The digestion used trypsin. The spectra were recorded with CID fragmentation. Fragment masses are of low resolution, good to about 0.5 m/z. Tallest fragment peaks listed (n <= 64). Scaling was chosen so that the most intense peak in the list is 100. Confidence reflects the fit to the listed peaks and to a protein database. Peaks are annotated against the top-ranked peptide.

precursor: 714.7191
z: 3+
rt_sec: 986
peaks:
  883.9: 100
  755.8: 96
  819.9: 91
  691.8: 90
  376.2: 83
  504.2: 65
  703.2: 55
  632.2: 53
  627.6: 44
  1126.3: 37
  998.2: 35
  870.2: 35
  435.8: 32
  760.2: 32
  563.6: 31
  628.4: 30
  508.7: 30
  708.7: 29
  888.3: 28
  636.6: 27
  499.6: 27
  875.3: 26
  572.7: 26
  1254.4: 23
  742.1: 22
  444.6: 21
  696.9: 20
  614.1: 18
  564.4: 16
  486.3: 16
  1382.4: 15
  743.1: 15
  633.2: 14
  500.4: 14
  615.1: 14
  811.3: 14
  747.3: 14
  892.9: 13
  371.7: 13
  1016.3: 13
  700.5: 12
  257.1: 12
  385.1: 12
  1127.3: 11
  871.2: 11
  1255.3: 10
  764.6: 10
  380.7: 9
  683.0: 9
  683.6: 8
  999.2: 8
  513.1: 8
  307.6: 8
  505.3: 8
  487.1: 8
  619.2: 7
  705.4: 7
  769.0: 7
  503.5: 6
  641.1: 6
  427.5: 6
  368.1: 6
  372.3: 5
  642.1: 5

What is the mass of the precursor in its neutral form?
2141.135 Da [(m/z − 1.00728) × 3].

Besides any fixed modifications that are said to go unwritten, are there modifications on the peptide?
Yes: a TMT 6/10/11-plex tag on the N-terminus and a TMT 6/10/11-plex tag on K13.

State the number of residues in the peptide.
Number of residues: 13.

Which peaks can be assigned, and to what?
y1 at 376.2 | y2 at 504.2 | y3 at 632.2 | y4 at 760.2 | y4++ at 380.7 | y5 at 888.3 | y5++ at 444.6 | y6 at 1016.3 | y6++ at 508.7 | y7++ at 572.7 | y8++ at 636.6 | y9++ at 700.5 | y10++ at 764.6 | y12++ at 892.9 | b3 at 614.1 | b5 at 870.2 | b6 at 998.2 | b6++ at 499.6 | b7 at 1126.3 | b7++ at 563.6 | b8 at 1254.4 | b8++ at 627.6 | b9 at 1382.4 | b9++ at 691.8 | b10++ at 755.8 | b11++ at 819.9 | b12++ at 883.9 | b4++ or y4-H2O++ at 371.7 | b2 or y2-H2O at 486.3 | b4 or y4-H2O at 742.1 | precursor-H2O+++ at 708.7 | y2 M+1 at 505.3 | y3 M+1 at 633.2 | b5 M+1 at 871.2 | b6 M+1 at 999.2 | b7 M+1 at 1127.3 | b8 M+1 at 1255.3

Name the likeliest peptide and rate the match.
[+229.1629]-QQQQQQQQQQQQK[+229.1629] - 99%